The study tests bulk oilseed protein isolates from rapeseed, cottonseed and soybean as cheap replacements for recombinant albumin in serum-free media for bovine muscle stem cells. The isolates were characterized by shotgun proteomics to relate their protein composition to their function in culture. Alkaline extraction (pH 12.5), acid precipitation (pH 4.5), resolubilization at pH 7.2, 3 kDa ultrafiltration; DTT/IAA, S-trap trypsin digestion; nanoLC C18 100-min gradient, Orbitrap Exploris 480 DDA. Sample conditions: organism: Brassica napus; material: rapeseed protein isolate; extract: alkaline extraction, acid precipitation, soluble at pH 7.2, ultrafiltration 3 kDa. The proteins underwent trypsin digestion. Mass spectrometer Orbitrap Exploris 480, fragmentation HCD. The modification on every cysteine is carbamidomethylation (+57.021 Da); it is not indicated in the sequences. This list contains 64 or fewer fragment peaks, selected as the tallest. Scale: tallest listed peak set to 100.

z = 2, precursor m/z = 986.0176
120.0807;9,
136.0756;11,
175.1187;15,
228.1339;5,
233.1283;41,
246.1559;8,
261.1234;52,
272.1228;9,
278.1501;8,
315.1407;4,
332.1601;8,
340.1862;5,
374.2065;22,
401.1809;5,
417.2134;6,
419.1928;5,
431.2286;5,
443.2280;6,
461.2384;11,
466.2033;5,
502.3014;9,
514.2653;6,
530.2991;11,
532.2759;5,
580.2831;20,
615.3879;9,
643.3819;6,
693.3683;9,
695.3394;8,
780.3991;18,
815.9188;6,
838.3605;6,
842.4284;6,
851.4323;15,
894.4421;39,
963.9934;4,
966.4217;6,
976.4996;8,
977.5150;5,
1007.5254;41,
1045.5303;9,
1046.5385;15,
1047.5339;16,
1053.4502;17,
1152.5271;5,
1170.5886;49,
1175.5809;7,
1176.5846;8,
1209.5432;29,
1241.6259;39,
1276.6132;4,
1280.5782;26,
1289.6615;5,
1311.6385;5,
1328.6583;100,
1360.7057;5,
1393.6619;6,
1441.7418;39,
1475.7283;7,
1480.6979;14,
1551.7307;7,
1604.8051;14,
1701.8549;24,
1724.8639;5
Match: VGLPYLSAYLNSLGSNFR (very strong, 99%)
PTMs: none
Elemental formula: C91H139N23O26
Monoisotopic mass: 1970.0262 Da
Matched intensity: 69%
Backbone bonds with an ion: 12 of 17
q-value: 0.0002
Observed mass: 1970.021 Da
What each peak is: 175.1187 (y1) | 580.2831 (y5) | 693.3683 (y6) | 780.3991 (y7) | 894.4421 (y8) | 1007.5254 (y9) | 1170.5886 (y10) | 1241.6259 (y11) | 1328.6583 (y12) | 1441.7418 (y13) | 1604.8051 (y14) | 1701.8549 (y15) | 851.4323 (y15 2+) | 530.2991 (b5) | 643.3819 (b6) | 1311.6385 (y12-NH3) | 842.4284 (y15-H2O 2+) | 502.3014 (a5) | 615.3879 (a6) | 977.5150 (precursor-NH3 2+) | 228.1339 (int(LN)) | 233.1283 (int(PY-CO)) | 261.1234 (int(PY)) | 374.2065 (int(LPY)) | 431.2286 (int(GLPY)) | 461.2384 (int(PYLS)) | 532.2759 (int(PYLSA)) | 695.3394 (int(PYLSAY)) | 120.0807 (imm F) | 136.0756 (imm Y)